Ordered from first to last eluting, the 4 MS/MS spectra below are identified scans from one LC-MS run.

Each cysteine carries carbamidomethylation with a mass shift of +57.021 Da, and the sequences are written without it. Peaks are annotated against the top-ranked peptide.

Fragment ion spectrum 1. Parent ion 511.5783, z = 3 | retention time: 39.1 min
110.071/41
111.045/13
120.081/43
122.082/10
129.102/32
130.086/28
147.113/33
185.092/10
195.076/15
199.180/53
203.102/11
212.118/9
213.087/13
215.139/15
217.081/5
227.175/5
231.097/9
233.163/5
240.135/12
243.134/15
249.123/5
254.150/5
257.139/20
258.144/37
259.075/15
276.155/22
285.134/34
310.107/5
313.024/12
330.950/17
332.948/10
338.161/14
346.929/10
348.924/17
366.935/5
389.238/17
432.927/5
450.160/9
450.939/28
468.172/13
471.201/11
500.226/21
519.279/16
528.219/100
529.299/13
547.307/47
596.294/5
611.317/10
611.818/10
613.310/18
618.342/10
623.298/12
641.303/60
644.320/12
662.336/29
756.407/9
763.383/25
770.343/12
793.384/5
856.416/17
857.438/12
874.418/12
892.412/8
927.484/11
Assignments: 147.113: y1 +K, 276.155: y2 +Q[Deamidated], 389.238: y3 +L, 547.307: y5 +GT, 662.336: y6 +D, 763.383: y7 +T, 285.134: b2 +HF, 471.201: b4 +AD, 528.219: b5 +G, 641.303: b6 +L, 770.343: b7 +E, 129.102: y1-H2O, 130.086: y1-NH3, 258.144: y2-H2O, 529.299: y5-H2O, 644.320: y6-H2O, 874.418: y8-H2O, 338.161: b3-H2O, 623.298: b6-H2O, 257.139: a2, 500.226: a5, 613.310: a6, 203.102: ET-CO internal, 213.087: ET-H2O internal, 215.139: TL internal, 217.081: TD internal, 231.097: ET internal, 243.134: LE internal, 110.071: H immonium, 120.081: F immonium
Match: HFADGLETDGTLQ[Deamidated]K (near certain)
Chemical formula: C66H101N17O25
Monoisotopic mass: 1531.7155 Da
Precursor mass error: -1.6 ppm
Residues the ladder does not order: H1-F2, A3-D4, G10-T11

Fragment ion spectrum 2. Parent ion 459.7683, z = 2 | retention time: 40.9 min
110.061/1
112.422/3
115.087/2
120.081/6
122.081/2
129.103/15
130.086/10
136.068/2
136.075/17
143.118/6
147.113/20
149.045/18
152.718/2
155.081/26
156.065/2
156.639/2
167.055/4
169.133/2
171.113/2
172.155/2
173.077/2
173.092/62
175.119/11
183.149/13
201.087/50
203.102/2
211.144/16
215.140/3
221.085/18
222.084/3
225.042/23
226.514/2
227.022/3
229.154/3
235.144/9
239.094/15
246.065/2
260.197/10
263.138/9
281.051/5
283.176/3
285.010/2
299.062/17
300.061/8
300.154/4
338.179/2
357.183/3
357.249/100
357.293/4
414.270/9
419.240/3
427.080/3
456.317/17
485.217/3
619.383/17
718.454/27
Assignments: 147.113: y1 +K, 260.197: y2 +L, 357.249: y3 +P, 456.317: y4 +V, 619.383: y5 +Y, 718.454: y6 +V, 201.087: b2 +AQ[Deamidated], 300.154: b3 +V, 129.103: y1-H2O, 130.086: y1-NH3, 173.092: a2, 183.149: PL-CO internal, 211.144: PL internal, 235.144: VY-CO internal, 263.138: VY internal, 136.075: Y immonium
Match: AQ[Deamidated]VYVPLK (near certain)
Chemical formula: C44H71N9O12
Monoisotopic mass: 917.5222 Da
Precursor mass error: -0.2 ppm
Residues the ladder does not order: A1-Q2

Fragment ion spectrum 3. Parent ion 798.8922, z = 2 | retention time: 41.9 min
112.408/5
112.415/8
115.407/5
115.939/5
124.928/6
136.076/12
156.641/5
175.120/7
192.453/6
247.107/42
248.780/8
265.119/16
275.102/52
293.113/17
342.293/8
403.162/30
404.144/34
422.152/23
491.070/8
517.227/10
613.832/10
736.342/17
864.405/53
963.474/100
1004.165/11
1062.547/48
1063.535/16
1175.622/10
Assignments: 175.120: y1 +R, 736.342: y6, 864.405: y7 +Q, 963.474: y8 +V, 1062.547: y9 +V, 1175.622: y10 +L, 293.113: b2 +EY, 422.152: b3 +Q[Deamidated], 1063.535: b9, 275.102: b2-H2O, 404.144: b3-H2O, 517.227: b4-H2O, 265.119: a2, 136.076: Y immonium
Match: EYQ[Deamidated]LVVQTTTEER (near certain)
Chemical formula: C68H109N17O27
Monoisotopic mass: 1595.7679 Da
Precursor mass error: +1.2 ppm
Residues the ladder does not order: E1-Y2, T10-E12

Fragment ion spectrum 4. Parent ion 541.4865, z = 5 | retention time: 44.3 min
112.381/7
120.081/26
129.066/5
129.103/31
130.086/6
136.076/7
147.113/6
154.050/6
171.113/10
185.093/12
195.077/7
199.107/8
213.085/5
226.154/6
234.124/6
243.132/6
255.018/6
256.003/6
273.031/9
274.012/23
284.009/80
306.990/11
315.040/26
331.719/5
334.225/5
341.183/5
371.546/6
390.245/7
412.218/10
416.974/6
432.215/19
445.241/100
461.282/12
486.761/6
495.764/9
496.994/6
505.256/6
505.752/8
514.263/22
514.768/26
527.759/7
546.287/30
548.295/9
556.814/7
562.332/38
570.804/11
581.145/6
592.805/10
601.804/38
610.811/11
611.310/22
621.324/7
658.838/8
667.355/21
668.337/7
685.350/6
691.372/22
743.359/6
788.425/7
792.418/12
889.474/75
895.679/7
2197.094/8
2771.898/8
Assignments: 147.113: y1 +K, 390.245: y3 +SR, 461.282: y4 +A, 562.332: y5 +T, 691.372: y6 +E, 792.418: y7 +T, 889.474: y8 +P, 445.241: y8++, 495.764: y9++ +T, 546.287: y10++ +T, 610.811: y11++ +E, 667.355: y12++ +I, 226.154: b2 +KP, 341.183: b3 +D, 412.218: b4 +A, 514.263: b9++, 570.804: b10++ +I, 621.324: b11++ +T, 685.350: b12++ +Q, 129.103: y1-H2O, 130.086: y1-NH3, 486.761: y9-H2O++, 601.804: y11-H2O++, 658.838: y12-NH3++, 432.215: b8-NH3++, 505.256: b9-H2O++, 505.752: b9-NH3++, 171.113: TP-CO internal, 185.093: PD-CO internal, 199.107: TP internal, 213.085: PD internal, 243.132: IE internal, 120.081: F immonium, 514.768: b9++ 13C, 611.310: y11++ 13C
Match: KPDAKPENFITQIETTPTETASRK as its M+1 isotope (very likely)
Chemical formula: C117H192N32O41
Monoisotopic mass: 2701.3923 Da
Residues the ladder does not order: K1-P2, K5-F9, S22-R23

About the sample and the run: Source species: Homo sapiens. enzyme=trypsin. Tandem mass spectra were obtained by HCD.